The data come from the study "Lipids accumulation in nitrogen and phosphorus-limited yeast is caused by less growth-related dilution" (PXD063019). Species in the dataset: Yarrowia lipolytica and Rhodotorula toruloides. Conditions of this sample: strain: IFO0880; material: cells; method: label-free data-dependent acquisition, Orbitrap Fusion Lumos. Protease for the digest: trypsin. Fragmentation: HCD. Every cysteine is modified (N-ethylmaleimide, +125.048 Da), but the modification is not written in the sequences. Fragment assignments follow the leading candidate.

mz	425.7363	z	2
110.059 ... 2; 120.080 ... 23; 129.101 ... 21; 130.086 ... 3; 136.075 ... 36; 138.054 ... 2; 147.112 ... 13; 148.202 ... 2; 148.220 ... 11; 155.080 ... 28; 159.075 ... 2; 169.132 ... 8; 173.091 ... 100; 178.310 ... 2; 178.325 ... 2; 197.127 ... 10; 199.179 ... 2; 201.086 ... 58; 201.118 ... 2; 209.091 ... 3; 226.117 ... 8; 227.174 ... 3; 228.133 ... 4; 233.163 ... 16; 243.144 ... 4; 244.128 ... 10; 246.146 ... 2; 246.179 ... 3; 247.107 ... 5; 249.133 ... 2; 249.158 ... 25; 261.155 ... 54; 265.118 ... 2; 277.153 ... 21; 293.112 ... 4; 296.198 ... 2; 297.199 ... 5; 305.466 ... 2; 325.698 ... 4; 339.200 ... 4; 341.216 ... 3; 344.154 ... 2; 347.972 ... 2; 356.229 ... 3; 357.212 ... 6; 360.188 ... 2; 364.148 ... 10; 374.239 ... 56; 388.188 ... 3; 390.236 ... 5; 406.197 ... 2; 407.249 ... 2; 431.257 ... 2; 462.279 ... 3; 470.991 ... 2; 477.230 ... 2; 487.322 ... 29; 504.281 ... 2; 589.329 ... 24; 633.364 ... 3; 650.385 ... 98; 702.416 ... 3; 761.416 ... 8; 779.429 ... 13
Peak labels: 147.112 y1 +K | 261.155 y2 +N | 374.239 y3 +L | 487.322 y4 +I | 650.385 y5 +Y | 325.698 y5++ | 779.429 y6 +E | 201.086 b2 +AE | 364.148 b3 +Y | 477.230 b4 +I | 129.101 y1-H2O | 130.086 y1-NH3 | 243.144 y2-H2O | 244.128 y2-NH3 | 356.229 y3-H2O | 357.212 y3-NH3 | 633.364 y5-NH3 | 761.416 y6-H2O | 173.091 a2 | 199.179 int(IL-CO) | 227.174 int(IL) | 228.133 int(LN) | 249.158 int(YI-CO) | 265.118 int(EY-CO) | 277.153 int(YI) | 293.112 int(EY) | 341.216 int(ILN) | 388.188 int(EYI-H2O) | 390.236 int(YIL) | 406.197 int(EYI) | 504.281 int(YILN) | 136.075 imm. Y
Top candidate: AEYILNK
Posterior probability: 0.99
Runners-up: nothing close
Order not fixed by the main ion series: none